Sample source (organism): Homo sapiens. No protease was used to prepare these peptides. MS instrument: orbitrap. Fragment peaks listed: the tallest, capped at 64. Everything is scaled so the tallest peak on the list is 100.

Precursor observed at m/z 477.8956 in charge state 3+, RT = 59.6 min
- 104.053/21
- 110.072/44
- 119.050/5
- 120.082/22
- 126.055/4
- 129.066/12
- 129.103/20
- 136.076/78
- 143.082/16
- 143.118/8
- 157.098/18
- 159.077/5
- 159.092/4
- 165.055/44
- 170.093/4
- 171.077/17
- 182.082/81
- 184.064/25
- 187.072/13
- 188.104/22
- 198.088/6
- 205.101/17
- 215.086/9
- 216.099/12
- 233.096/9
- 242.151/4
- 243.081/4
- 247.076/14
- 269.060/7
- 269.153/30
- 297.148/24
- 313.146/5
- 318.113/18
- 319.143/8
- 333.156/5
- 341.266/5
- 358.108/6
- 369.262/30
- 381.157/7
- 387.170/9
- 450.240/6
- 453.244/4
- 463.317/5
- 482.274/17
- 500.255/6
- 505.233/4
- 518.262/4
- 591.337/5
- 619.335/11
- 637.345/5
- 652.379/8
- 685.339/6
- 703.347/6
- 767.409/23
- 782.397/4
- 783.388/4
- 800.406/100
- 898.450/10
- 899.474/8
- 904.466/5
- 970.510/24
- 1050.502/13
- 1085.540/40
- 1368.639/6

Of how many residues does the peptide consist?
12 amino acid residues.

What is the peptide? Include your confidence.
  NTMDAVPRIDHY 0.99

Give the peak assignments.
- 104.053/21 [imm. M]
- 110.072/44 [imm. H]
- 119.050/5 [none]
- 120.082/22 [none]
- 126.055/4 [none]
- 129.066/12 [none]
- 129.103/20 [none]
- 136.076/78 [imm. Y]
- 143.082/16 [none]
- 143.118/8 [none]
- 157.098/18 [none]
- 159.077/5 [internal DA-CO]
- 159.092/4 [none]
- 165.055/44 [none]
- 170.093/4 [none]
- 171.077/17 [none]
- 182.082/81 [y1]
- 184.064/25 [none]
- 187.072/13 [internal DA]
- 188.104/22 [a2]
- 198.088/6 [b2-H2O]
- 205.101/17 [internal TM-CO]
- 215.086/9 [internal TM-H2O]
- 216.099/12 [b2]
- 233.096/9 [internal TM]
- 242.151/4 [none]
- 243.081/4 [none]
- 247.076/14 [internal MD]
- 269.060/7 [none]
- 269.153/30 [none]
- 297.148/24 [none]
- 313.146/5 [none]
- 318.113/18 [internal MDA]
- 319.143/8 [y2]
- 333.156/5 [none]
- 341.266/5 [none]
- 358.108/6 [none]
- 369.262/30 [none]
- 381.157/7 [none]
- 387.170/9 [none]
- 450.240/6 [y7++]
- 453.244/4 [none]
- 463.317/5 [none]
- 482.274/17 [internal PRID]
- 500.255/6 [none]
- 505.233/4 [none]
- 518.262/4 [none]
- 591.337/5 [none]
- 619.335/11 [internal PRIDH]
- 637.345/5 [none]
- 652.379/8 [none]
- 685.339/6 [y5-H2O]
- 703.347/6 [y5]
- 767.409/23 [none]
- 782.397/4 [y6-H2O]
- 783.388/4 [y6-NH3]
- 800.406/100 [y6]
- 898.450/10 [none]
- 899.474/8 [y7]
- 904.466/5 [none]
- 970.510/24 [y8]
- 1050.502/13 [none]
- 1085.540/40 [y9]
- 1368.639/6 [none]